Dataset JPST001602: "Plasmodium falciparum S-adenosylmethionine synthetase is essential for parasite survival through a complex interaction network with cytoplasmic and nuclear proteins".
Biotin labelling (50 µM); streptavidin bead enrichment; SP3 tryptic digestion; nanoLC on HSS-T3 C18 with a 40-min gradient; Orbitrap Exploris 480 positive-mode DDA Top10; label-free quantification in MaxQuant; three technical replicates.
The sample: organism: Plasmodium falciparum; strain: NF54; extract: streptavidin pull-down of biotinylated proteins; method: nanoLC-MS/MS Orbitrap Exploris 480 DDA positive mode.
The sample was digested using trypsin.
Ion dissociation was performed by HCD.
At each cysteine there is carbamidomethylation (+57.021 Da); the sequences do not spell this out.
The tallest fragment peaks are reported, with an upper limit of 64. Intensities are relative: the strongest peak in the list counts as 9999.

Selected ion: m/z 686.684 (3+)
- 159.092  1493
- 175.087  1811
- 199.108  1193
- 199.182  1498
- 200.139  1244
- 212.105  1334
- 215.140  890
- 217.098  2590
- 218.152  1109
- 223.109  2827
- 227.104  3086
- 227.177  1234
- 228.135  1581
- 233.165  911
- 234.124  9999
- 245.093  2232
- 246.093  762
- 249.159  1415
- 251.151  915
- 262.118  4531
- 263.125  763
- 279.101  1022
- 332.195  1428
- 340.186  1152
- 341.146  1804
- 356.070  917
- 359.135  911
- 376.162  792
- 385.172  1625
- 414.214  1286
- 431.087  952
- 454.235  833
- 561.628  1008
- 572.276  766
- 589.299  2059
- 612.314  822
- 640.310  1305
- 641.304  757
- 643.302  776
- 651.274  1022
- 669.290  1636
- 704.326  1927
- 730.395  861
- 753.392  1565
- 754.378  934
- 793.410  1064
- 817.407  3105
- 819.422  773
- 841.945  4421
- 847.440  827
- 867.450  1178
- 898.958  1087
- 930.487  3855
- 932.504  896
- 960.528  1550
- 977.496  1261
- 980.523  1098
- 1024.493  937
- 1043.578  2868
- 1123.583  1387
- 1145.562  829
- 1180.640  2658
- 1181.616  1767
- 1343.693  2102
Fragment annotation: y2 +AK = 218.15, y3 +N = 332.20, y5 +QE = 589.30, y6 +D = 704.33, y7 +L = 817.41, y8 +L = 930.49, y9 +L = 1043.58, y10 +H = 1180.64, y11 +Y = 1343.69, y13++ +EI = 793.41, y14++ +P = 841.95, y14+++ = 561.63, y15++ +N = 898.96, b2 +NF = 262.12, b3 +N = 376.16, y2-H2O = 200.14, y5-NH3 = 572.28, b2-NH3 = 245.09, b3-NH3 = 359.14, b10-H2O++ = 612.31, a2 = 234.12, int PE-CO = 199.11, int LL-CO = 199.18, int NP = 212.11, int PE = 227.10, int LL = 227.18, int HL = 251.15, int PEI = 340.19, int NPE = 341.15, int IYH = 414.21, int PEIYH = 640.31, int PEIYHL = 753.39
Proposed peptides: {"NFNPEIYHLLLDQENAK": "99%"}
Modified residues: none | Matched intensity: 63%